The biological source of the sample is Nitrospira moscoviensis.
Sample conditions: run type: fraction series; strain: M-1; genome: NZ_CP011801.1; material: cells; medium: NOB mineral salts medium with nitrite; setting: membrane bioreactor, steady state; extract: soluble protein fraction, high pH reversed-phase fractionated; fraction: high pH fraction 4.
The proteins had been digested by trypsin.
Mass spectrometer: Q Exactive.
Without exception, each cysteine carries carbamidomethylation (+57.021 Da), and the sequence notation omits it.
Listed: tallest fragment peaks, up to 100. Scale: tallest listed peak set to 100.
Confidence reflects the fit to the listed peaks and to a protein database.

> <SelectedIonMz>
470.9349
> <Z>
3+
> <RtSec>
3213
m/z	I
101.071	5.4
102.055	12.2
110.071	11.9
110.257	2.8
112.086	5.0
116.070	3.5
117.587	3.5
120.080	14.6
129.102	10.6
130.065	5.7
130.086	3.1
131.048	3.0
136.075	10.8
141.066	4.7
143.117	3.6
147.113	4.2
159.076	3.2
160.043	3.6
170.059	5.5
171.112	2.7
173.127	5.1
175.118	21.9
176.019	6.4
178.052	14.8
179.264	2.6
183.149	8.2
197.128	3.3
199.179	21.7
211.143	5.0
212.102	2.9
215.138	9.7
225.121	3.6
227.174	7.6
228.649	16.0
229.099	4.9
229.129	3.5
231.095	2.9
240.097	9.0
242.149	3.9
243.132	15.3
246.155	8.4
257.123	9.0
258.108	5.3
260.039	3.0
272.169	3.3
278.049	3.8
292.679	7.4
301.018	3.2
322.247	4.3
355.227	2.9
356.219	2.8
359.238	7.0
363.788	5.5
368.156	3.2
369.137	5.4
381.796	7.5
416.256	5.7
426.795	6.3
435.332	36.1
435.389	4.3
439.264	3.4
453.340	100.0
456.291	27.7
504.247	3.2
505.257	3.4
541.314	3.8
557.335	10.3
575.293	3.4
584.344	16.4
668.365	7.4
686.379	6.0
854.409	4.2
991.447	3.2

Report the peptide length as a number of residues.
12 amino acid residues.

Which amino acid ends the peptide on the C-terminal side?
R, that is, arginine.

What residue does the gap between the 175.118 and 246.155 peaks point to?
A gap of 71.037 fits alanine (A), residue mass 71.037.

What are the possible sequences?
LIQQELETPIAR
Confidence: 99%

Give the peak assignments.
101.071 = imm Q, 102.055 = imm E, 112.086 = imm R-NH3, 175.118 = y1, 199.179 = a2, 227.174 = b2, 228.649 = y4++, 229.129 = y2-NH3, 246.155 = y2, 359.238 = y3, 439.264 = y4-NH3, 456.291 = y4, 557.335 = y5, 668.365 = y6-H2O, 686.379 = y6

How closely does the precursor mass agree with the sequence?
m/z (calc) = 470.9366; error = -3.5 ppm.

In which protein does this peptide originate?
Chaperone protein ClpB (clpB, A0A0K2GCG7), residues 824 to 835.